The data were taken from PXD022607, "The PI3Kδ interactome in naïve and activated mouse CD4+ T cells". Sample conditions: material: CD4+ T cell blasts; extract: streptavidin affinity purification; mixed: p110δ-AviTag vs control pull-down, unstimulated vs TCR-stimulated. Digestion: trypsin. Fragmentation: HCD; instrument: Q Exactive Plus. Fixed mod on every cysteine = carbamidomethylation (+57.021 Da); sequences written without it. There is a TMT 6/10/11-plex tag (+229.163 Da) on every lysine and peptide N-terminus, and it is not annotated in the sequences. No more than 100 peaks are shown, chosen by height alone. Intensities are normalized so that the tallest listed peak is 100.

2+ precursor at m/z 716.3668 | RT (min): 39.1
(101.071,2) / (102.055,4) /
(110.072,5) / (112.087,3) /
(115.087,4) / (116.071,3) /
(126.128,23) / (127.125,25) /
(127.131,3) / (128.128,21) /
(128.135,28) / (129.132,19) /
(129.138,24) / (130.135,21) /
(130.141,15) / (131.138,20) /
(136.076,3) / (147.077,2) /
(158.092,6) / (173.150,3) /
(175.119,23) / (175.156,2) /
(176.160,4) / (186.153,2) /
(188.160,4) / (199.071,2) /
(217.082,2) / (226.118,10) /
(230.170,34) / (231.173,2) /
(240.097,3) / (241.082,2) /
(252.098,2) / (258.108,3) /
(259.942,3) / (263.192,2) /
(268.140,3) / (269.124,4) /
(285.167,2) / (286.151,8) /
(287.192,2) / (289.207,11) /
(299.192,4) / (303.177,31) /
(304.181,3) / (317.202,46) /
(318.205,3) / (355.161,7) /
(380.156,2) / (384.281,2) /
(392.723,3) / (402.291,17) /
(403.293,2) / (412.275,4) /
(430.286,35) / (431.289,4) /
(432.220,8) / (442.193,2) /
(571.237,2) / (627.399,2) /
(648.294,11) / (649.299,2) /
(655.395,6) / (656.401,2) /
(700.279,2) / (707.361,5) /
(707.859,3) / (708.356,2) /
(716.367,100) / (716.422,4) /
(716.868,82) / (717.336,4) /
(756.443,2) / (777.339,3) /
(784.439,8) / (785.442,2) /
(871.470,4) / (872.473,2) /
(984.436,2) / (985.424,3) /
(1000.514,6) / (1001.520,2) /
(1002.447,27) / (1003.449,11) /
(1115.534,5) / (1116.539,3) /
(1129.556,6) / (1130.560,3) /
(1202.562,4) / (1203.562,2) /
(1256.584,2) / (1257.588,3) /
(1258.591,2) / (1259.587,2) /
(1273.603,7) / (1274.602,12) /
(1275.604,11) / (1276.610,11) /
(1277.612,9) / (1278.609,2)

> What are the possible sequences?
SLPQESEEQR
Reliability: 99%

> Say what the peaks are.
101.071 immonium Q, 102.055 immonium E, 112.087 immonium R-17, 126.128 reporter ion, 127.125 reporter ion, 127.131 reporter ion, 128.128 reporter ion, 128.135 reporter ion, 129.132 reporter ion, 129.138 reporter ion, 130.135 reporter ion, 130.141 reporter ion, 131.138 reporter ion, 158.092 y1-17, 175.119 y1, 199.071 internal-ES-18, 217.082 internal-ES, 226.118 internal-PQ, 230.170 intact tag, 231.173 intact tag iso1, 240.097 internal-QE-18, 258.108 internal-QE, 285.167 y2-18, 286.151 y2-17, 289.207 a1, 303.177 y2, 304.181 y2 iso1, 317.202 b1, 318.205 b1 iso1, 355.161 internal-PQE, 402.291 a2, 403.293 a2 iso1, 412.275 b2-18, 430.286 b2, 431.289 b2 iso1, 432.220 y3, 442.193 internal-PQES, 571.237 internal-PQESE, 627.399 a4, 648.294 y5, 649.299 y5 iso1, 655.395 b4, 656.401 b4 iso1, 700.279 internal-PQESEE, 707.361 precursor-18^2+, 707.859 precursor-18^2+ iso1, 708.356 precursor-18^2+ iso2, 716.367 precursor^2+, 716.868 precursor^2+ iso1, 756.443 a5, 777.339 y6, 784.439 b5, 785.442 b5 iso1, 871.470 b6, 872.473 b6 iso1, 984.436 y8-18, 985.424 y8-17, 1000.514 b7, 1001.520 b7 iso1, 1002.447 y8, 1003.449 y8 iso1, 1115.534 y9, 1116.539 y9 iso1, 1129.556 b8, 1130.560 b8 iso1

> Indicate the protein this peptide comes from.
DDRGK domain-containing protein 1 (Ddrgk1, Q80WW9), residues 51 to 60.

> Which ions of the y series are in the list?
y1, y2, y3, y5, y6, y8 and y9.

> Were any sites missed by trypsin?
None.

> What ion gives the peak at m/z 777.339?
At m/z 777.339: y6, corresponding to the last 6 residues (ESEEQR), charge 1+.